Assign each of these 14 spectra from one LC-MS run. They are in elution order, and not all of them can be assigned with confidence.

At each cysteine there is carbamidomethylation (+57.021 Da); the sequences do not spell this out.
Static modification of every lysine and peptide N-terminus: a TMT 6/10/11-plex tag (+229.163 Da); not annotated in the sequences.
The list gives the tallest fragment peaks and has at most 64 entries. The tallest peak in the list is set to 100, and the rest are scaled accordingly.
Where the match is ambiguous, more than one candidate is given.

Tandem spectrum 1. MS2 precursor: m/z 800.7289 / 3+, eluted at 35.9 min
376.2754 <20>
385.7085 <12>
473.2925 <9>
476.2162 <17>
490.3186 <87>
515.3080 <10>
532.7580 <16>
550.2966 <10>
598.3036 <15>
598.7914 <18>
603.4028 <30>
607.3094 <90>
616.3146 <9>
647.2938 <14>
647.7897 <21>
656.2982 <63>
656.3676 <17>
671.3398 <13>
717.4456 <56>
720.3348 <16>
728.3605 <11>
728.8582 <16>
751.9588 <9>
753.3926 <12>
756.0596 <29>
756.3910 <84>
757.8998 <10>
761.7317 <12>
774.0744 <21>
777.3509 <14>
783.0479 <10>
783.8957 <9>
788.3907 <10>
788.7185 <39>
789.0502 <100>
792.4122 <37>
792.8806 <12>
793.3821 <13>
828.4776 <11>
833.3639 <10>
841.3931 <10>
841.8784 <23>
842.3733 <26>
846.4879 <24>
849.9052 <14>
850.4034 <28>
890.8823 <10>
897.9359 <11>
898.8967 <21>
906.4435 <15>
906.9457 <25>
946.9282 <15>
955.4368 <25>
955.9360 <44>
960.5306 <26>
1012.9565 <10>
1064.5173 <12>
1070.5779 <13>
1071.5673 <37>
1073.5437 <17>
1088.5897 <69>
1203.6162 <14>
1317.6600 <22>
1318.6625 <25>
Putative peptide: RSNS[Phospho]NTINDQNENINK isolated at M+1
Match confidence: 55%
Other contenders: RS[Phospho]NSNTINDQNENINK isolated at M+1 [40%]
Taxon: Plasmodium falciparum
Peaks accounted for (first sequence):
376.2754 y1
490.3186 y2
603.4028 y3
717.4456 y4
846.4879 y5
960.5306 y6
1088.5897 y7
1203.6162 y8
1317.6600 y9
656.2982 b9++
777.3509 b11++
841.8784 b12++
898.8967 b13++
955.4368 b14++
473.2925 y2-NH3
828.4776 y5-H2O
1070.5779 y7-H2O
1071.5673 y7-NH3
656.3676 b4-H3PO4
385.7085 b5-H3PO4++
476.2162 b6-H2O++
1064.5173 b7-H2O
532.7580 b7-H2O++
607.3094 b9-H3PO4++
647.2938 b9-H2O++
647.7897 b9-NH3++
671.3398 b10-H3PO4++
728.3605 b11-H3PO4++
792.8806 b12-H3PO4++
833.3639 b12-NH3++
849.9052 b13-H3PO4++
906.4435 b14-H3PO4++
946.9282 b14-NH3++
728.8582 b11-H3PO4++ iso1
793.3821 b12-H3PO4++ iso1
842.3733 b12++ iso1
850.4034 b13-H3PO4++ iso1
906.9457 b14-H3PO4++ iso1
955.9360 b14++ iso1
1318.6625 y9 iso1

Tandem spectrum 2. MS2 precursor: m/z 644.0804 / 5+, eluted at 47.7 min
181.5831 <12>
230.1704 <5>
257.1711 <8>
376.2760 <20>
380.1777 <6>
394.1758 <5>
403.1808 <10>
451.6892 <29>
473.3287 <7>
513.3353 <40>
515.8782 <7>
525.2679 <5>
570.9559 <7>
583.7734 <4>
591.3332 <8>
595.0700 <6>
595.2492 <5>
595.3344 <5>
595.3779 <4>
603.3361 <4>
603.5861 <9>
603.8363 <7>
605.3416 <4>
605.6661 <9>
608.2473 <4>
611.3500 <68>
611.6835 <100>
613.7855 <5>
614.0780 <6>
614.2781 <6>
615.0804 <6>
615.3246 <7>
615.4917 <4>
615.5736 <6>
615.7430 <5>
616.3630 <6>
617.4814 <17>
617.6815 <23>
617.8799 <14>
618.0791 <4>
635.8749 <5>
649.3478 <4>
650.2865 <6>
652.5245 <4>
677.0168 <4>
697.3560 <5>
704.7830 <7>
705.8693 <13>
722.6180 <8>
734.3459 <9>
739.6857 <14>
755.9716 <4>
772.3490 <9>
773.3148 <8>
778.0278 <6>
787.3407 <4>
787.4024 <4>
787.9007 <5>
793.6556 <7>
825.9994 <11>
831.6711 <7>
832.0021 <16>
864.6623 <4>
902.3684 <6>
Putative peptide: MCEHN[Deamidated]GHQS[Phospho]DHYNDNNVNNIHK
Match confidence: 65%
Other contenders: another sequence or form [35%]
Peaks accounted for:
376.2760 y1
513.3353 y2
257.1711 y2++
591.3332 y8++
705.8693 y10++
787.4024 y11++
525.2679 y11+++
570.9559 y12+++
772.3490 y17+++
650.2865 b3
787.3407 b4
394.1758 b4++
902.3684 b5
451.6892 b5++
697.3560 y10-NH3++
704.7830 b10-H3PO4++
773.3148 b11-H3PO4++
230.1704 intact tag
787.9007 y11++ iso1

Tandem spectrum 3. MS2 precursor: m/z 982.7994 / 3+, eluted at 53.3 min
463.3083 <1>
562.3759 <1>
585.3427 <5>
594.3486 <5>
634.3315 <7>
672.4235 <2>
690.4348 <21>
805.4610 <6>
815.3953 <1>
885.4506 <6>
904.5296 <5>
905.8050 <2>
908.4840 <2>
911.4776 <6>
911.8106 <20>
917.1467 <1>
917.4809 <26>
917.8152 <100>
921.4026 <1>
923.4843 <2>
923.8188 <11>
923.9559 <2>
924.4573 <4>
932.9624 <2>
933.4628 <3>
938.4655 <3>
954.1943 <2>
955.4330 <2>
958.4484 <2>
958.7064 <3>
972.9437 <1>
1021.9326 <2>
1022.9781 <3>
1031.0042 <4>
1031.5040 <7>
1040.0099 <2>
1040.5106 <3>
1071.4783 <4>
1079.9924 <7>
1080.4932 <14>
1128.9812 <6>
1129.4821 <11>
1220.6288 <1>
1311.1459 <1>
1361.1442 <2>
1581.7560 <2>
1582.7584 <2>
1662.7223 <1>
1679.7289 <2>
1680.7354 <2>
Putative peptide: GRKAS[Phospho]NDS[Phospho]YENSDVN[Deamidated]GAVSK
Match confidence: 75%
Other contenders: another sequence or form [25%]
Peaks accounted for:
463.3083 y2
562.3759 y3
690.4348 y5
805.4610 y6
904.5296 y7
1220.6288 y10
1679.7289 y13
634.3315 b7++
1021.9326 b13++
1071.4783 b14++
1128.9812 b15++
672.4235 y5-H2O
1581.7560 y13-H3PO4
1662.7223 y13-NH3
585.3427 b7-H3PO4++
972.9437 b13-H3PO4++
1079.9924 b15-H3PO4++
1080.4932 b15-H3PO4++ iso1
1129.4821 b15++ iso1
1582.7584 y13-H3PO4 iso1
1680.7354 y13 iso1

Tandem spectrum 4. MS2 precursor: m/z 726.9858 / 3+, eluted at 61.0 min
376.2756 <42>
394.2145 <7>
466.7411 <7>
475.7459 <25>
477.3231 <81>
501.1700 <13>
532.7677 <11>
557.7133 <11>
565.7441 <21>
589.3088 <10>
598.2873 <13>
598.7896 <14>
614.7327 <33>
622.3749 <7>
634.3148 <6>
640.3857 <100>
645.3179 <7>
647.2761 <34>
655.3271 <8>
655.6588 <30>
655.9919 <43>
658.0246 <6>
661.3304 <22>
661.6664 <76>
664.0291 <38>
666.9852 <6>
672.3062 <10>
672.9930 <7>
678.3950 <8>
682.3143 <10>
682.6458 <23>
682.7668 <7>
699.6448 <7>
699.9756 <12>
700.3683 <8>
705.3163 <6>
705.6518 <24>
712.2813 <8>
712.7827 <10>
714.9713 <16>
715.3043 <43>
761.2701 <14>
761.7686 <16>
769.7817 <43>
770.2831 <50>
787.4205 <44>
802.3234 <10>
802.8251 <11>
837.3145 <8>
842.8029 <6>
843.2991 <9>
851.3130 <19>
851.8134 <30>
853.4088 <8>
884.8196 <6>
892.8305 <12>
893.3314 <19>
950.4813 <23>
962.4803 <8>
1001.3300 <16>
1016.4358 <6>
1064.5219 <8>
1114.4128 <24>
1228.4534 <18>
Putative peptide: HES[Phospho]S[Phospho]GNLNYM[Oxidation]YTK isolated at M+1
Match confidence: 99%
Modifications: phosphorylation on S3, phosphorylation on S4 and oxidation on M10
Taxon: Plasmodium falciparum
Peaks accounted for:
376.2756 y1
477.3231 y2
640.3857 y3
787.4205 y4
394.2145 y4++
950.4813 y5
475.7459 y5++
1064.5219 y6
532.7677 y6++
589.3088 y7++
1001.3300 b6
501.1700 b6++
1114.4128 b7
557.7133 b7++
1228.4534 b8
614.7327 b8++
769.7817 b10++
851.3130 b11++
622.3749 y3-H2O
466.7411 y5-H2O++
1016.4358 b7-H3PO4
565.7441 b8-H3PO4++
647.2761 b9-H3PO4++
761.2701 b10-NH3++
802.3234 b11-H3PO4++
842.8029 b11-NH3++
892.8305 b12-H2O++
893.3314 b12-NH3++
705.3163 prec-CH4SO+++
705.6518 prec-CH4SO+++ iso1
761.7686 b10-NH3++ iso1
770.2831 b10++ iso1
802.8251 b11-H3PO4++ iso1
843.2991 b11-NH3++ iso1
851.8134 b11++ iso1

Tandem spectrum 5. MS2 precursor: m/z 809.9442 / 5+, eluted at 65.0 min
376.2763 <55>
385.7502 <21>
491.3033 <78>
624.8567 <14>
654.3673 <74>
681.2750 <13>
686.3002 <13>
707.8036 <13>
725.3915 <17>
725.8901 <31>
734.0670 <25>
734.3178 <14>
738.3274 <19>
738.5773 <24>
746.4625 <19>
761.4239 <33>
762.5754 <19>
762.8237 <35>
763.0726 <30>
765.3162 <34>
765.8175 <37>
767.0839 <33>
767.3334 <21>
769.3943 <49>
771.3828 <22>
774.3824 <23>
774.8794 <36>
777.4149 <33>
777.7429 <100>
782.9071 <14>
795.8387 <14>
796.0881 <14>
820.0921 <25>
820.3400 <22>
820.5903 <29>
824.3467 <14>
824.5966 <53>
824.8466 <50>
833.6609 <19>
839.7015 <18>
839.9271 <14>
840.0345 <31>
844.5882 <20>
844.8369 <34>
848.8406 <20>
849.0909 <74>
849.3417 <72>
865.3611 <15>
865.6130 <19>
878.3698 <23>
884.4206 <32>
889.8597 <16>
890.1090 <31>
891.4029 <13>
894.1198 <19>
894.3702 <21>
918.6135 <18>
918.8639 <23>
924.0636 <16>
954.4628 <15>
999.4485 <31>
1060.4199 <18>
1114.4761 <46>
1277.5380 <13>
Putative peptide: KNS[Phospho]YSLN[Deamidated]SDNNNDHMQDDHYDDDDYDK
Match confidence: 45%
Other contenders: KNS[Phospho]YSLNSDN[Deamidated]NNDHMQDDHYDDDDYDK [30%]; KNS[Phospho]YSLNSDNN[Deamidated]NDHMQDDHYDDDDYDK [10%]; another sequence or form [15%]
Taxon: Plasmodium falciparum
Peaks accounted for (first sequence):
376.2763 y1
491.3033 y2
654.3673 y3
769.3943 y4
884.4206 y5
999.4485 y6
1114.4761 y7
1277.5380 y8
707.8036 y9++
765.3162 y10++
774.8794 b9++
839.7015 b17+++
385.7502 b3-H3PO4++
624.8567 b7-H3PO4++
725.8901 b9-H3PO4++
782.9071 b10-H3PO4++
839.9271 b11-H3PO4++
954.4628 b13-H3PO4++
765.8175 y10++ iso1
840.0345 b17+++ iso1

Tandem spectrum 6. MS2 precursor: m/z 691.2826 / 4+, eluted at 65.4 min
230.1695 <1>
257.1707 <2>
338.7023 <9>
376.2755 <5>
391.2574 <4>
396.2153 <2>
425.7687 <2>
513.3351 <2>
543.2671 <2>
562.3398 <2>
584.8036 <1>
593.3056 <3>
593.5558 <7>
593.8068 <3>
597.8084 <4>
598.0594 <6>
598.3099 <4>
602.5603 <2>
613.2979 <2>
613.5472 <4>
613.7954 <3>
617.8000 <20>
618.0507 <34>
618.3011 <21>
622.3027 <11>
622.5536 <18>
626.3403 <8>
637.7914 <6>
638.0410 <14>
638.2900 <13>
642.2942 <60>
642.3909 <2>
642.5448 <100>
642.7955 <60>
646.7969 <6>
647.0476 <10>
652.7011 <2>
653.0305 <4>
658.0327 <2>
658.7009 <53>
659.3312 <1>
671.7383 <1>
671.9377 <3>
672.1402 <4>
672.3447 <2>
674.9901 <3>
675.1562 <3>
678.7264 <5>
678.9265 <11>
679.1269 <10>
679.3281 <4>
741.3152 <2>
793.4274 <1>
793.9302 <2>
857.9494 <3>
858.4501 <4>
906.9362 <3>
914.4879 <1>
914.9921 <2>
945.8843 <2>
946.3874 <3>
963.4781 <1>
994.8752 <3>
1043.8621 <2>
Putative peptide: GKHS[Phospho]S[Phospho]S[Phospho]NNS[Phospho]YMDYHK
Match confidence: 65%
Other contenders: another sequence or form [35%]
Peaks accounted for:
376.2755 y1
513.3351 y2
257.1707 y2++
338.7023 y3++
396.2153 y4++
543.2671 y6++
391.2574 b3++
1043.8621 b12++
425.7687 b4-H3PO4++
994.8752 b12-H3PO4++
230.1695 intact tag

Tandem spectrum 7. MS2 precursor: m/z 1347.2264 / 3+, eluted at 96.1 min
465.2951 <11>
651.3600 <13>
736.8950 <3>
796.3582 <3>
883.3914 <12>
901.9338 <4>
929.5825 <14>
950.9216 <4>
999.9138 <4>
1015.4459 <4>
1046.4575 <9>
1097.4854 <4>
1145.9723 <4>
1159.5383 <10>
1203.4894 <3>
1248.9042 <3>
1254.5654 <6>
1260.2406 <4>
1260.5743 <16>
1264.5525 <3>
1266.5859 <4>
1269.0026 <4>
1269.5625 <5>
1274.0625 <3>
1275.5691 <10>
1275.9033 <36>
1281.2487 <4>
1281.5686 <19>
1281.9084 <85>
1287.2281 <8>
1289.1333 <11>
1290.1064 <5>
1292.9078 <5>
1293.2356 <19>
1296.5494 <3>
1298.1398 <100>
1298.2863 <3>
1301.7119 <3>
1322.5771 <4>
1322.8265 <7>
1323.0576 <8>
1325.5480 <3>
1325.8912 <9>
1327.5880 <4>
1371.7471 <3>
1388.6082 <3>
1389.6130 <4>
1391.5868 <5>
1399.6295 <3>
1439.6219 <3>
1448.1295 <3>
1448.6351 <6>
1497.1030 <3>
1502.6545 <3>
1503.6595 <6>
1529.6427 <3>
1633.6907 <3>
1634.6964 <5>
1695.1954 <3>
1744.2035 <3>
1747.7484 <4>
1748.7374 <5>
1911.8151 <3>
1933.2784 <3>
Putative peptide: NKIDQEDS[Phospho]TM[Oxidation]S[Phospho]DEYN[Deamidated]MNNDLYSNEYTNR isolated at M+1
Match confidence: 30%
Other contenders: NKIDQEDS[Phospho]TM[Oxidation]S[Phospho]DEYNMNNDLYSNEYTNR isolated at M+2 [25%]; NKIDQEDS[Phospho]T[Phospho]M[Oxidation]SDEYNMNNDLYSNEYTNR isolated at M+2 [15%]; NKIDQEDST[Phospho]M[Oxidation]S[Phospho]DEYNMNNDLYSNEYTNR isolated at M+2 [15%]
Taxon: Plasmodium falciparum
Peaks accounted for (first sequence):
796.3582 y6
883.3914 y7
1046.4575 y8
1159.5383 y9
1388.6082 y11
1502.6545 y12
1633.6907 y13
1748.7374 y14
929.5825 b4
465.2951 b4++
1301.7119 b7
651.3600 b7++
999.9138 b12++
1145.9723 b14++
1203.4894 b15++
1269.0026 b16++
1497.1030 b20++
950.9216 b12-H3PO4++
1015.4459 b13-H3PO4++
1529.6427 b21-H3PO4++
1325.5480 prec-CH4SO+++
1325.8912 prec-CH4SO+++ iso1
1389.6130 y11 iso1
1503.6595 y12 iso1
1634.6964 y13 iso1

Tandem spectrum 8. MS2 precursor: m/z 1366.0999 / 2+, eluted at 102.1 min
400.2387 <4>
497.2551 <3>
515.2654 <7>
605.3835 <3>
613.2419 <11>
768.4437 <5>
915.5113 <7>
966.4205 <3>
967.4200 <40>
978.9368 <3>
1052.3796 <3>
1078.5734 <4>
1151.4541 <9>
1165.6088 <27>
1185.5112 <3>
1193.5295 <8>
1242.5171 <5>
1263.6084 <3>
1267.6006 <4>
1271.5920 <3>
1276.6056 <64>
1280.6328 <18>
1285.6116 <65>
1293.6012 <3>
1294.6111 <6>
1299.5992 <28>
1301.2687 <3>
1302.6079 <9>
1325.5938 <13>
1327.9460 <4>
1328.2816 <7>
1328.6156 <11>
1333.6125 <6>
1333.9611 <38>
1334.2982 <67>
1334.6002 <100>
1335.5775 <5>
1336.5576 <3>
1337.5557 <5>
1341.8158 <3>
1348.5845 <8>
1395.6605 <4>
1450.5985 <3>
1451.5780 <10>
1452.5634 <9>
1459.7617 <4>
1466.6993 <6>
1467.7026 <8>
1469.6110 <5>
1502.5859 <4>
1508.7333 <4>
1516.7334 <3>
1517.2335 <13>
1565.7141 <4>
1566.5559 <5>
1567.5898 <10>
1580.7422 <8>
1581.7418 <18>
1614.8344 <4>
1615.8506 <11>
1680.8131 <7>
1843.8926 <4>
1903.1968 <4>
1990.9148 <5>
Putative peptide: S[Phospho]TN[Deamidated]EM[Oxidation]YVNADDSYFYQTK
Match confidence: 90%
Modifications: phosphorylation on S1, deamidation on N3 and oxidation on M5
Taxon: Plasmodium falciparum
Peaks accounted for:
605.3835 y3
768.4437 y4
915.5113 y5
1078.5734 y6
1165.6088 y7
1280.6328 y8
1395.6605 y9
1466.6993 y10
1580.7422 y11
613.2419 b3
1052.3796 b6
1151.4541 b7
1263.6084 y8-NH3
400.2387 b2-H3PO4
515.2654 b3-H3PO4
1502.5859 b11-CH4SO
1467.7026 y10 iso1

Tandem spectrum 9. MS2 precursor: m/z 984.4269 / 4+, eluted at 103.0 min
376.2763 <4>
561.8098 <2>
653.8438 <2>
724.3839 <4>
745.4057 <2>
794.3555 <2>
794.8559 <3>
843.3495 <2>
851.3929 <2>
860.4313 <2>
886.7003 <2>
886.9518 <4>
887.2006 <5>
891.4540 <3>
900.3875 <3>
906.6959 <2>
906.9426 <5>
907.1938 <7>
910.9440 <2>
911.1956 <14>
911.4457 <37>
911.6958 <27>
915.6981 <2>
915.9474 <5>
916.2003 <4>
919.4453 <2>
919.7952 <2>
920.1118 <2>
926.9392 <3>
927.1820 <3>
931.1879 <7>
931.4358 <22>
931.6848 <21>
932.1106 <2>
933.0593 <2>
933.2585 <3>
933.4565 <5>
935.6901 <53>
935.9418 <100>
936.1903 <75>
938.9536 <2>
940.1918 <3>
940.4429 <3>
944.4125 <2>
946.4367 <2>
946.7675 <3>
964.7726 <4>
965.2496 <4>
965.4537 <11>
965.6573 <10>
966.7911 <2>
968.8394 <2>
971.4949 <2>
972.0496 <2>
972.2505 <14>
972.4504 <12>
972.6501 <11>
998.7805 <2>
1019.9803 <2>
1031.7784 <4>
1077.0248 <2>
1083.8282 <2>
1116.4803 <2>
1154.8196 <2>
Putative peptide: HLEDLERS[Phospho]NS[Phospho]DIYS[Phospho]ESQKFDNAS[Phospho]DK
Match confidence: 40%
Other contenders: HLEDLERS[Phospho]NS[Phospho]DIYSES[Phospho]QKFDNAS[Phospho]DK [35%]; HLEDLERS[Phospho]NS[Phospho]DIY[Phospho]SESQKFDNAS[Phospho]DK [5%]; another sequence or form [20%]
Taxon: Plasmodium falciparum
Peaks accounted for (first sequence):
376.2763 y1
724.3839 b4
561.8098 b7++
843.3495 b11++
745.4057 y5-H3PO4
860.4313 y6-H3PO4
1019.9803 y13-H3PO4++
794.3555 b11-H3PO4++
794.8559 b11-H3PO4++ iso1

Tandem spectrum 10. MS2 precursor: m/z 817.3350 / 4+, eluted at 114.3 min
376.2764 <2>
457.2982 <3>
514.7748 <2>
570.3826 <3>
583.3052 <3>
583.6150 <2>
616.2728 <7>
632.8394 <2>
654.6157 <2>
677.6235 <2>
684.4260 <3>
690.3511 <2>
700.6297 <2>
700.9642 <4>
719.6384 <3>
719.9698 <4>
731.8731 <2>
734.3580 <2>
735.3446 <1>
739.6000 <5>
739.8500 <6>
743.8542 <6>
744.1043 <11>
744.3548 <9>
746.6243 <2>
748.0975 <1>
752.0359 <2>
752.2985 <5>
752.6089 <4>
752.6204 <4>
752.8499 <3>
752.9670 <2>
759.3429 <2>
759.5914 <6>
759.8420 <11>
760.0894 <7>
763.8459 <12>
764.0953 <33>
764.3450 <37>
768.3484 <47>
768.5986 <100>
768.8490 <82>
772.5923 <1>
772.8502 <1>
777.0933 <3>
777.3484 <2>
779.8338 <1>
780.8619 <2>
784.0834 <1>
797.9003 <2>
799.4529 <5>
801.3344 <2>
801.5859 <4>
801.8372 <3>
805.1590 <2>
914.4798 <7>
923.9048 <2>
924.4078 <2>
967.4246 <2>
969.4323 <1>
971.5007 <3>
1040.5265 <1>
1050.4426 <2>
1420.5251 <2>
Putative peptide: NILNDDGS[Phospho]S[Phospho]DGNDT[Phospho]DVHSM[Oxidation]FDRK
Match confidence: 90%
Modifications: phosphorylation on S8, phosphorylation on S9, phosphorylation on T14 and oxidation on M19
Taxon: Plasmodium falciparum
Peaks accounted for:
376.2764 y1
514.7748 y6++
583.3052 y7++
632.8394 y8++
690.3511 y9++
780.8619 y10++
923.9048 y13++
616.2728 y13+++
654.6157 y14+++
457.2982 b2
570.3826 b3
684.4260 b4
799.4529 b5
914.4798 b6
971.5007 b7
1420.5251 b10
731.8731 y10-H3PO4++
1040.5265 b8-H3PO4
801.3344 prec-CH4SO++++
801.5859 prec-CH4SO++++ iso1
801.8372 prec-CH4SO++++ iso2
924.4078 y13++ iso1

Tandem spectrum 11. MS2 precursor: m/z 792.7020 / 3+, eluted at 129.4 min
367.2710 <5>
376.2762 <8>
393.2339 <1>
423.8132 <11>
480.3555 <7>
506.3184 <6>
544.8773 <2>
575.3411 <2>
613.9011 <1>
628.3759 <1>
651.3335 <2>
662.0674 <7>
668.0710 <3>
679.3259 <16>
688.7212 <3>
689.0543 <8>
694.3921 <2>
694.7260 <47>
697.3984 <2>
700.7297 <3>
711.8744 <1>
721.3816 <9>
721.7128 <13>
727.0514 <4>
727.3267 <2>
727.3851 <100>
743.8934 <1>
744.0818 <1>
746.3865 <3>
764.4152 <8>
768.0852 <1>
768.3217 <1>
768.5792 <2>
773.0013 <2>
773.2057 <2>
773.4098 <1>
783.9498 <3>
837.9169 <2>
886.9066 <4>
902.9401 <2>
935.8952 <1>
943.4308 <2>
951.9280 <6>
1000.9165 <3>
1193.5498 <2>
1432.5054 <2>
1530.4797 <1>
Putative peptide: YIS[Phospho]NS[Phospho]S[Phospho]S[Phospho]EILKK
Match confidence: 98%
Modifications: phosphorylation on S3, phosphorylation on S5, phosphorylation on S6 and phosphorylation on S7
Taxon: Plasmodium falciparum
Peaks accounted for:
376.2762 y1
367.2710 y2++
423.8132 y3++
480.3555 y4++
544.8773 y5++
628.3759 y6++
711.8744 y7++
935.8952 y10++
393.2339 b1
506.3184 b2
1530.4797 b9
1000.9165 b11++
746.3865 y8-H3PO4++
886.9066 y10-H3PO4++
575.3411 b3-H3PO4
1432.5054 b9-H3PO4
951.9280 b11-H3PO4++

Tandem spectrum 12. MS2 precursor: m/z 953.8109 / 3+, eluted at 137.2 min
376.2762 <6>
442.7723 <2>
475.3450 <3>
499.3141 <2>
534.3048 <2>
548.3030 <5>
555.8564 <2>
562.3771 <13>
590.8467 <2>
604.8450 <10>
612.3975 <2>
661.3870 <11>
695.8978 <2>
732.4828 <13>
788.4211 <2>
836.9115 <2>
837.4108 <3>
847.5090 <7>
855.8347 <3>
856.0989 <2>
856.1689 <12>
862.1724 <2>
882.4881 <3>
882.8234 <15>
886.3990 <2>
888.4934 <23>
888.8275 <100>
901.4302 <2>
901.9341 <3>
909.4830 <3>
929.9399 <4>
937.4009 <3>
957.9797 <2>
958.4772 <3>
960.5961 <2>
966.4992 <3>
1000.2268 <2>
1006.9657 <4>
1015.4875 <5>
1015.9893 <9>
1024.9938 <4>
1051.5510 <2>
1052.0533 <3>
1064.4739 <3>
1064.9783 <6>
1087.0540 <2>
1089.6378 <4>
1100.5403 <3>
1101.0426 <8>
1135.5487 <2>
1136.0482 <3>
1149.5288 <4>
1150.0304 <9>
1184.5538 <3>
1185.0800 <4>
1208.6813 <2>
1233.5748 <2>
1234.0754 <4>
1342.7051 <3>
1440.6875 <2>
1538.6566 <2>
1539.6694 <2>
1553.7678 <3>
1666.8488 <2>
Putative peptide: KNS[Phospho]NIILS[Phospho]S[Phospho]DEIDGISVK
Match confidence: 95%
Modifications: phosphorylation on S3, phosphorylation on S8 and phosphorylation on S9
Taxon: Plasmodium falciparum
Peaks accounted for:
376.2762 y1
475.3450 y2
562.3771 y3
732.4828 y5
847.5090 y6
960.5961 y7
1089.6378 y8
1538.6566 y11
548.3030 b5++
1208.6813 b6
604.8450 b6++
661.3870 b7++
1006.9657 b12++
1064.4739 b13++
1149.5288 b15++
1440.6875 y11-H3PO4
1553.7678 y12-H3PO4
1666.8488 y13-H3PO4
442.7723 b4-H3PO4++
499.3141 b5-H3PO4++
555.8564 b6-H3PO4++
612.3975 b7-H3PO4++
695.8978 b8-H3PO4++
836.9115 b10-H3PO4++
901.4302 b11-H3PO4++
957.9797 b12-H3PO4++
1015.4875 b13-H3PO4++
1100.5403 b15-H3PO4++
1233.5748 b17-H2O++
1234.0754 b17-NH3++
837.4108 b10-H3PO4++ iso1
901.9341 b11-H3PO4++ iso1
958.4772 b12-H3PO4++ iso1
1015.9893 b13-H3PO4++ iso1
1064.9783 b13++ iso1
1150.0304 b15++ iso1
1539.6694 y11 iso1

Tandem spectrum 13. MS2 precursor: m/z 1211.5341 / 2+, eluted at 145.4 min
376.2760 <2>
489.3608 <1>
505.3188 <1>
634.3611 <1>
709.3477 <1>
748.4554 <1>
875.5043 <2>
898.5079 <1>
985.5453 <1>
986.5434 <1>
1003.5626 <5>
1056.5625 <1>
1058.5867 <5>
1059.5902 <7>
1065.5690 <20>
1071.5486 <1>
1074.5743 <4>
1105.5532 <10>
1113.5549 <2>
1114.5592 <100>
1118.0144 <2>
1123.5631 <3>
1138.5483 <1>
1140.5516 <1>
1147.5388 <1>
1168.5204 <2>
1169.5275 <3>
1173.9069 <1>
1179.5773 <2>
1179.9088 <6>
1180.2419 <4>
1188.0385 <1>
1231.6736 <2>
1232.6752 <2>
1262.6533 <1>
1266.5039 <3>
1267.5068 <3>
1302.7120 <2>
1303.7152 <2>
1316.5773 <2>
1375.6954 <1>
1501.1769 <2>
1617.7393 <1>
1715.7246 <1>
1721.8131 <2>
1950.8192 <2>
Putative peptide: S[Phospho]IQAS[Phospho]NFEPSGS[Phospho]MQLK
Match confidence: 50%
Other contenders: S[Phospho]IQAS[Phospho]NFEPS[Phospho]GSMQLK [35%]; another sequence or form [15%]
Peaks accounted for (first sequence):
376.2760 y1
489.3608 y2
748.4554 y4
709.3477 b4
1266.5039 b8
1058.5867 y8-H3PO4
1138.5483 y8-H2O
1168.5204 b8-H3PO4
1059.5902 y8-H3PO4 iso1
1169.5275 b8-H3PO4 iso1
1267.5068 b8 iso1

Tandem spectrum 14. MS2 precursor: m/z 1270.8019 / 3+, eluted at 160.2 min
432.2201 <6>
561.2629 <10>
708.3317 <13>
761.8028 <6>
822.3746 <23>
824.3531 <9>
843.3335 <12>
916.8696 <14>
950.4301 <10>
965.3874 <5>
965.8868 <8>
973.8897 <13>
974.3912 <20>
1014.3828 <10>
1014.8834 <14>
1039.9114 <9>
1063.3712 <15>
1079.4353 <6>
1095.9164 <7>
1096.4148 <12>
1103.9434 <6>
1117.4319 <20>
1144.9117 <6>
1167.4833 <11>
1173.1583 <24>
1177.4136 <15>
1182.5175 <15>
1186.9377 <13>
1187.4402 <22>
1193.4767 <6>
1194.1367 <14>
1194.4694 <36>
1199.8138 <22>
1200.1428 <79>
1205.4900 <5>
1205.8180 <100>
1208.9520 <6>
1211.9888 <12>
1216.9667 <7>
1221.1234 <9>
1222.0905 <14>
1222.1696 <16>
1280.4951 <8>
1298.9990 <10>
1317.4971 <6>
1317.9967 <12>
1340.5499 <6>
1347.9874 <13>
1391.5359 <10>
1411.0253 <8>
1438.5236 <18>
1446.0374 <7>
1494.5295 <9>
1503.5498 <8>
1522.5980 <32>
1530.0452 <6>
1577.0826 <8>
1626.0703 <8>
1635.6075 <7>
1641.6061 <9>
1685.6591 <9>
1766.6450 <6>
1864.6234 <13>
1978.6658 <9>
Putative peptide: S[Phospho]QNNAS[Phospho]GENFS[Phospho]QMNFYNQYS[Phospho]GANFEQER
Match confidence: 95%
Modifications: phosphorylation on S1, phosphorylation on S6, phosphorylation on S11 and phosphorylation on S20
Taxon: Plasmodium falciparum
Peaks accounted for:
432.2201 y3
561.2629 y4
708.3317 y5
822.3746 y6
950.4301 y8
1117.4319 y9
1280.4951 y10
1522.5980 y12
761.8028 y12++
1685.6591 y13
843.3335 y13++
916.8696 y14++
973.8897 y15++
1186.9377 y18++
1317.4971 y20++
824.3531 b5
1177.4136 b8
1438.5236 b10
1864.6234 b13
1978.6658 b14
1182.5175 y10-H3PO4
1391.5359 y11-NH3
1079.4353 b8-H3PO4
1193.4767 b9-H3PO4
1340.5499 b10-H3PO4
1635.6075 b12-H3PO4
1766.6450 b13-H3PO4
974.3912 y15++ iso1
1187.4402 y18++ iso1
1317.9967 y20++ iso1

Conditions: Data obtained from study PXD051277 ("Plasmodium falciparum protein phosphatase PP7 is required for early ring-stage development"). The sample was prepared from Plasmodium falciparum 3D7. The study examines the role of the calcium-dependent phosphatase PP7 in asexual blood-stage Plasmodium falciparum using a rapamycin-inducible DiCre gene disruption line. Schizonts from vehicle (DMSO) and rapamycin-treated PP7-HA:loxP parasites (five replicates each) were pooled into one TMT10plex set for phosphoproteomics, so each run mixes both conditions. Experimental condition: strain: 3D7 DiCre PP7-HA:loxP; material: schizonts (saponin-lysed parasite pellet); medium: RPMI 1640 with Albumax II in human erythrocytes; extract: SMOAC phosphopeptide enrichment, basic reversed-phase fractionation; tmt channels: vehicle (DMSO) vs rapamycin-induced PP7 disruption, 5 each; fraction: fraction 4. Protease: trypsin. Acquisition details: instrument Orbitrap Eclipse, fragmentation CID.